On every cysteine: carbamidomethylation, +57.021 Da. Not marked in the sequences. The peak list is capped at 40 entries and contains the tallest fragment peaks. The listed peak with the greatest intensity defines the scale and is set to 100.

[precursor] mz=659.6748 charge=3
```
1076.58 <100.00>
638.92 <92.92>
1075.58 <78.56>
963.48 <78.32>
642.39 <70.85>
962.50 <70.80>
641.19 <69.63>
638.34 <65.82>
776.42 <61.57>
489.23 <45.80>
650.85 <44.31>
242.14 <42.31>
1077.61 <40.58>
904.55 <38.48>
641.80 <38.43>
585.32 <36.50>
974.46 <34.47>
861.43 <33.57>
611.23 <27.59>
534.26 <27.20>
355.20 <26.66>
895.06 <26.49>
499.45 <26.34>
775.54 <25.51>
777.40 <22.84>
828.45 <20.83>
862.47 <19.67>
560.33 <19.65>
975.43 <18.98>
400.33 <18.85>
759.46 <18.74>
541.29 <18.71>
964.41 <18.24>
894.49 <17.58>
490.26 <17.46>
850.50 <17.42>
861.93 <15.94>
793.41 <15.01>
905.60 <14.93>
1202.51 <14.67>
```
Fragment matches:
y3 +PRK: 400.33
y4 +V: 499.45
y6 +LY: 775.54
y7 +E: 904.55
y15(2+): 894.49
b7: 861.43
b8 +L: 974.46
b10 +VE: 1202.51
b15(3+): 611.23
y7 M+1: 905.60
b8 M+1: 975.43
Possible sequences:
1. (ac)-M(ox)ENDKGQLVELYVPRK, probability 90%
Modified residues: acetylation on the N-terminus and oxidation on M1; Chemical formula: C86H141N23O28S; Precursor mass error: -0.6 ppm; Neutral mass: 1976.003 Da

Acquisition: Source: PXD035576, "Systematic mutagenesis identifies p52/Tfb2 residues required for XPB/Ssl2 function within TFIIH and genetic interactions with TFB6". Sample source (organism): Saccharomyces cerevisiae. Cleavage enzyme: trypsin. Spectra from Orbitrap Eclipse. Fragment tolerance: 0.5 m/z.